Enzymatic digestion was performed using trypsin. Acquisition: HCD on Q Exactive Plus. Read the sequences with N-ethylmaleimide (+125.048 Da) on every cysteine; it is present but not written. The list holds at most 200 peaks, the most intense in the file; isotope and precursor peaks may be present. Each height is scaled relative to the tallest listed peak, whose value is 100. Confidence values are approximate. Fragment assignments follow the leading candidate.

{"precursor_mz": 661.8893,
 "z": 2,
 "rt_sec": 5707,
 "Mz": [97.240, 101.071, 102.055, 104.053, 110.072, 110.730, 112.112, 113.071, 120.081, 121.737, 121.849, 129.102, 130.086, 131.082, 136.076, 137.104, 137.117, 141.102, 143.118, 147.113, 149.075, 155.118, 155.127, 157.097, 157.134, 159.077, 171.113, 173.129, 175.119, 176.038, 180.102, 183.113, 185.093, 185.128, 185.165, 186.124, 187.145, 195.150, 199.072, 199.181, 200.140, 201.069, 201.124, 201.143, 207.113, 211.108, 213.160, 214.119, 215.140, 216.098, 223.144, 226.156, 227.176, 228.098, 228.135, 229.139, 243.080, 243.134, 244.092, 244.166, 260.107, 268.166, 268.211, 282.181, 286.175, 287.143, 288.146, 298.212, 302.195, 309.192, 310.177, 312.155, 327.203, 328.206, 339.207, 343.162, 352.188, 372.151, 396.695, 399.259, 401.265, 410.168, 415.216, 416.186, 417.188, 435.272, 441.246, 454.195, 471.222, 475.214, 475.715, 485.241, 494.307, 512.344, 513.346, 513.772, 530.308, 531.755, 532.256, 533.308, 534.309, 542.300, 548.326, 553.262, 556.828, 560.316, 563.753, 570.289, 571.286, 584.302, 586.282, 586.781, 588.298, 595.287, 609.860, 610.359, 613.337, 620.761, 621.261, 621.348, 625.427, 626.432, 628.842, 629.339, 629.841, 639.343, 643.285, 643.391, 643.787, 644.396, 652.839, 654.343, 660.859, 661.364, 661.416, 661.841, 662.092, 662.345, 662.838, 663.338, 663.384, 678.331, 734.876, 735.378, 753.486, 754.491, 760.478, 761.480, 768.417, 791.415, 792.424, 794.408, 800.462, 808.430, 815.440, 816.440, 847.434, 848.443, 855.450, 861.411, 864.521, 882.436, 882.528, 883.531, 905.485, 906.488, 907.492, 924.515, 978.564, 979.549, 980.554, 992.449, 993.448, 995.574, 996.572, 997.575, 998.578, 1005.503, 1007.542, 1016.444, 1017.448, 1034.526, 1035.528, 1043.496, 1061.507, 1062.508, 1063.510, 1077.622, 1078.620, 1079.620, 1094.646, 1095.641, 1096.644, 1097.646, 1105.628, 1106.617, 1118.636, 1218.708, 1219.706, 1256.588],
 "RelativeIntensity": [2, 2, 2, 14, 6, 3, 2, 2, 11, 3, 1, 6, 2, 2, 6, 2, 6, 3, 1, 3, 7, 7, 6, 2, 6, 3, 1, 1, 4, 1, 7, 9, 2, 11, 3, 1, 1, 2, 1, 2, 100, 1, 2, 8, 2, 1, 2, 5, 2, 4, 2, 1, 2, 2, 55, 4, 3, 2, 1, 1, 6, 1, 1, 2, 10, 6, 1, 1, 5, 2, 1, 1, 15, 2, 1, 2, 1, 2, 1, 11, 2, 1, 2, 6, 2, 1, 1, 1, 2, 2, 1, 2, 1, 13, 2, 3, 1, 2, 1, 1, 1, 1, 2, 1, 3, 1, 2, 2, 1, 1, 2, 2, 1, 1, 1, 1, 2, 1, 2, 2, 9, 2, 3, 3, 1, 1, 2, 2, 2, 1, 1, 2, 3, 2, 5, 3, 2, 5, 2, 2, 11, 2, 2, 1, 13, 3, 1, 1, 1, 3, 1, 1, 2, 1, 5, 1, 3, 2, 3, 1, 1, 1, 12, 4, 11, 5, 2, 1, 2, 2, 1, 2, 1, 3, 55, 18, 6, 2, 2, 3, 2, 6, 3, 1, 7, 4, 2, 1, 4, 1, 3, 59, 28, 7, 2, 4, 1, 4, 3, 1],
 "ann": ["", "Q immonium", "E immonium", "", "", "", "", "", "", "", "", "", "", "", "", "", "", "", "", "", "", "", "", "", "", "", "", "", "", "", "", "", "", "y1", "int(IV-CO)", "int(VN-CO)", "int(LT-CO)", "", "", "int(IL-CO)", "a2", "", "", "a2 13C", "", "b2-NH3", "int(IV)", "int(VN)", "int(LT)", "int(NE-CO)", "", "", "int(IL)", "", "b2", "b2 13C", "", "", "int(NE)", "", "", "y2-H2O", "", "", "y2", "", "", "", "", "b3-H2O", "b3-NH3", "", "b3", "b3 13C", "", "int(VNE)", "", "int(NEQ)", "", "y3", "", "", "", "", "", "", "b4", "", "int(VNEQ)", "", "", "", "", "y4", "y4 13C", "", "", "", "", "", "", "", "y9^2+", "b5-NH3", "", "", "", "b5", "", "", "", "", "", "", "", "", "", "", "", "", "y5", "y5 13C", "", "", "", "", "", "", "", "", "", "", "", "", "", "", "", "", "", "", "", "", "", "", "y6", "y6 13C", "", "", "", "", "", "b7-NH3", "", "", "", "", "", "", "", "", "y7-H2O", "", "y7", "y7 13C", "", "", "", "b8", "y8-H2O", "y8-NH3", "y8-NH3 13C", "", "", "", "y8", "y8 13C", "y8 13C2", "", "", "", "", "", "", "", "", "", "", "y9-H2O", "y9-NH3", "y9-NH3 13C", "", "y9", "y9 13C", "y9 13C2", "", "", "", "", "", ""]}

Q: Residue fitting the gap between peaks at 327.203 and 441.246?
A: The residue mass of asparagine (N) is 114.043, which matches the gap of 114.043.

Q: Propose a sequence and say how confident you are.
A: NIVNEQILLTR(+10) [0.99]